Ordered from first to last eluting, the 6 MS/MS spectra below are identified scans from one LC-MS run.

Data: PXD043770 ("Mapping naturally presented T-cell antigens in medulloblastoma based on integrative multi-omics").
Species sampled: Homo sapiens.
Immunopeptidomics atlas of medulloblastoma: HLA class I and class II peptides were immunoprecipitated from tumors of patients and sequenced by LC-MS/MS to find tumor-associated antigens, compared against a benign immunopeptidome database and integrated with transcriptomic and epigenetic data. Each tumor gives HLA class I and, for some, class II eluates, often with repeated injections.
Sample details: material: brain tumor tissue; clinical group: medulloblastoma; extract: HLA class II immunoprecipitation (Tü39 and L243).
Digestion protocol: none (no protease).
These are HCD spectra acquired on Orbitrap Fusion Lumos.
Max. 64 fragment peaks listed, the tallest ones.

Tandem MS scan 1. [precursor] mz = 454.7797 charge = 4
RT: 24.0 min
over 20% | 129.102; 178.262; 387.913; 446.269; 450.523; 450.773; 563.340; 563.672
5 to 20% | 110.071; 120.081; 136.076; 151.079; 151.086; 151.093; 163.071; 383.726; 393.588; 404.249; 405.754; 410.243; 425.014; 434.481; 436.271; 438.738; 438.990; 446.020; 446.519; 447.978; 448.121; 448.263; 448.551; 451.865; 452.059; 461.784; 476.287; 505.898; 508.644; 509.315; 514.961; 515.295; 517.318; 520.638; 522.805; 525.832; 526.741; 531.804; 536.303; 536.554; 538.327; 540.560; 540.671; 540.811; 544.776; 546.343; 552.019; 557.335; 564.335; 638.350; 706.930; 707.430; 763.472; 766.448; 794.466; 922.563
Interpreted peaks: y2 163.071, y4 404.249, y6 638.350, y7 766.448, y7++ 383.726, y13+++ 520.638, y14+++ 563.340, b2++ 129.102, b7 922.563, b7++ 461.784, b8++ 525.832, b9+++ 393.588, b11++ 706.930, b13+++ 552.019, b8-NH3++ 517.318, parent-NH3++++ 450.523, int(SFKL) 476.287, imm. F 120.081, parent-NH3++++ 13C 450.773, y14+++ 13C 563.672, b11++ 13C 707.430
Ranking:
* KKKRFSFKKSFKLSG (prob. 99%)
Molecular formula: C86H142N24O19 | Precursor mass error: +0.8 ppm | Neutral mass: 1815.090 Da

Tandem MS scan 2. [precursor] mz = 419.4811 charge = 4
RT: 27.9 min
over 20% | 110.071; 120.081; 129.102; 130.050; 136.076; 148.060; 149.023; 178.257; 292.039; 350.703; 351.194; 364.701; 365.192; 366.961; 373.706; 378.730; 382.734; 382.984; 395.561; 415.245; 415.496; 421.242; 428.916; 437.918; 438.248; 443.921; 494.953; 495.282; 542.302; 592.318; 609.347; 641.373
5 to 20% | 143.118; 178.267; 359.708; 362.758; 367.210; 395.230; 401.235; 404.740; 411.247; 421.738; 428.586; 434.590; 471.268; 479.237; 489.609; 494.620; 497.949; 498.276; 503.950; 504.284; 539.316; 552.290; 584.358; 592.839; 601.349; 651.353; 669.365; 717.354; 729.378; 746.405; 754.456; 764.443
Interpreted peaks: y1 148.060, y6 717.354, b5 609.347, b6 746.405, b6++ 373.706, b10++ 601.349, b10+++ 401.235, b11+++ 443.921, y1-H2O 130.050, b3-NH3 365.192, b4-NH3 479.237, b5-NH3 592.318, b6-NH3 729.378, b6-H2O++ 364.701, b7-H2O++ 421.242, b7-NH3++ 421.738, b8-NH3++ 471.268, b10-NH3++ 592.839, imm. H 110.071
Ranking:
* QPRNLHLVSRQPTE (prob. 90%)
Molecular formula: C71H119N25O22 | Precursor mass error: -0.5 ppm | Neutral mass: 1673.895 Da

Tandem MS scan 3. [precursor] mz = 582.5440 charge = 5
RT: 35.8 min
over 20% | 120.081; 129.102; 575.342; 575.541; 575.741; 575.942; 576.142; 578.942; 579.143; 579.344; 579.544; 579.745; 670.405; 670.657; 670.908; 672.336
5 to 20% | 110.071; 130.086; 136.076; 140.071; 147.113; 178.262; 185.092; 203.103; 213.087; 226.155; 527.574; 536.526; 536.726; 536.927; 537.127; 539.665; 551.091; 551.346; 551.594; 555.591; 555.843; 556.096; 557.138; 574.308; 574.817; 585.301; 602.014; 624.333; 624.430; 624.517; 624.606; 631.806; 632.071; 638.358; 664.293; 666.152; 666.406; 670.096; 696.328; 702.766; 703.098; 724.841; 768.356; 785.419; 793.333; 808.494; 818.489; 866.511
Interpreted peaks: y1 147.113, y5 585.301, y6 672.336, y7 785.419, y10++ 574.308, y11++ 638.358, y20+++ 818.489, y22^5 536.526, y1-H2O 129.102, y1-NH3 130.086, b2-H2O 213.087, b11-H2O++ 670.908, b13-H2O++ 808.494, a2 203.103, parent-H2O^5 578.942, parent-NH3^5 579.143, imm. F 120.081, y22^5 13C 536.726, y22^5 13C2 536.927, y22^5 13C3 537.127, parent-NH3^5 13C 579.344, parent-NH3^5 13C2 579.544, parent-NH3^5 13C3 579.745
Ranking:
* ETPKKKKKRFSFKKSFKLSGFSFK (prob. 90%)
Molecular formula: C139H222N36O32 | Precursor mass error: -0.5 ppm | Neutral mass: 2907.684 Da

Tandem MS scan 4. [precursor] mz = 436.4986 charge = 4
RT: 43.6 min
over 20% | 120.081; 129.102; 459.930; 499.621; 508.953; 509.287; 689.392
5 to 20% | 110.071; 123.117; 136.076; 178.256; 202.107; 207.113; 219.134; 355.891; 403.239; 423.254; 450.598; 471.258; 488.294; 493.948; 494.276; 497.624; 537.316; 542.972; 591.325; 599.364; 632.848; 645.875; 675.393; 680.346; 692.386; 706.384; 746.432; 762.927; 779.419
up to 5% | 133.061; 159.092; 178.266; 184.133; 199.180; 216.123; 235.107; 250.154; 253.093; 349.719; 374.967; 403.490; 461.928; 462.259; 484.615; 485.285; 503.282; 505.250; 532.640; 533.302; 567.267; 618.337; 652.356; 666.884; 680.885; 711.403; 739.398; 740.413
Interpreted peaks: y2 219.134, y13+++ 532.640, b2 235.107, b4 505.250, b5 618.337, b6 746.432, b7++ 423.254, b11++ 706.384, b11+++ 471.258, b12++ 762.927, b12+++ 508.953, a2 207.113, int(KDHL) 494.276, int(WKDH) 567.267, imm. H 110.071, imm. F 120.081, imm. W 159.092, b12+++ 13C 509.287
Ranking:
* FSNRIKVWKDHLIS (prob. 99%)
Molecular formula: C81H127N23O20 | Precursor mass error: +1.4 ppm | Neutral mass: 1741.965 Da

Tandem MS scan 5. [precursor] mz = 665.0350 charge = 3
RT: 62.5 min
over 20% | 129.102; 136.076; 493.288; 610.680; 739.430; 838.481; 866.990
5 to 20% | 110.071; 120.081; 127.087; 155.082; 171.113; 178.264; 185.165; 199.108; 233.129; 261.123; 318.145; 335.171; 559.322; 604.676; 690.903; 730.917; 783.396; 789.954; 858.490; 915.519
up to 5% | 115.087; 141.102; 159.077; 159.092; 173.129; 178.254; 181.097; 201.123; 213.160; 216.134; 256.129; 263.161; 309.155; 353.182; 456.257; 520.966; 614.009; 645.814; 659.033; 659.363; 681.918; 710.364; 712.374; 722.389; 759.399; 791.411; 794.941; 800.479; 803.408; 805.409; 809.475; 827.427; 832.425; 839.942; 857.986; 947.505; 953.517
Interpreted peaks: y13++ 690.903, y14++ 739.430, y15++ 789.954, y16++ 838.481, y16+++ 559.322, y17++ 866.990, y18++ 915.519, y18+++ 610.680, b2 261.123, b3 318.145, y9-NH3 953.517, y14-NH3++ 730.917, y17-H2O++ 857.986, a2 233.129, parent-H2O+++ 659.033, parent-NH3+++ 659.363, int(PG-CO) 127.087, int(PG) 155.082, int(GI) 171.113, int(SI-CO) 173.129, int(PT-H2O) 181.097, int(PT) 199.108, int(SI) 201.123, int(GPT) 256.129, int(PGPT) 353.182, imm. Y 136.076, y17-H2O++ 13C 858.490
Ranking:
* YPGPTPPSILPSRRGGILD (prob. 90%)
Molecular formula: C90H145N25O26 | Precursor mass error: +2.0 ppm | Neutral mass: 1992.083 Da

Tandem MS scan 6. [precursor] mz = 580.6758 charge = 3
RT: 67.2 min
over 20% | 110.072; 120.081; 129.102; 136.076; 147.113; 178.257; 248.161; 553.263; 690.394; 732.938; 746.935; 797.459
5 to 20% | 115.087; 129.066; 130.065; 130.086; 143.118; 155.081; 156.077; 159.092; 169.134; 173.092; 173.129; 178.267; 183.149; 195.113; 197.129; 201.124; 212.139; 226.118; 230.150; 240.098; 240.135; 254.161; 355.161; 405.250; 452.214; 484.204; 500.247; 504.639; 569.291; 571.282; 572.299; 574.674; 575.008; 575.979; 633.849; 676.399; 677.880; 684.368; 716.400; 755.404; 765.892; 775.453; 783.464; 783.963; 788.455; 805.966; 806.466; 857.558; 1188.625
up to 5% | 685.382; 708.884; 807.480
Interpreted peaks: y1 147.113, y2 248.161, y8 857.558, y14+++ 504.639, b4 500.247, b5 571.282, b6 684.368, b7 755.404, b12++ 633.849, b13++ 690.394, b14++ 746.935, b15++ 797.459, y1-H2O 129.102, y1-NH3 130.086, y2-H2O 230.150, b15-H2O++ 788.455, a2 201.124, parent-H2O+++ 574.674, parent-H2O+++ 13C 575.008
Ranking:
* IDRDAIAQAVRGLITK (prob. 99%)
Molecular formula: C75H134N24O23 | Precursor mass error: +0.1 ppm | Neutral mass: 1739.006 Da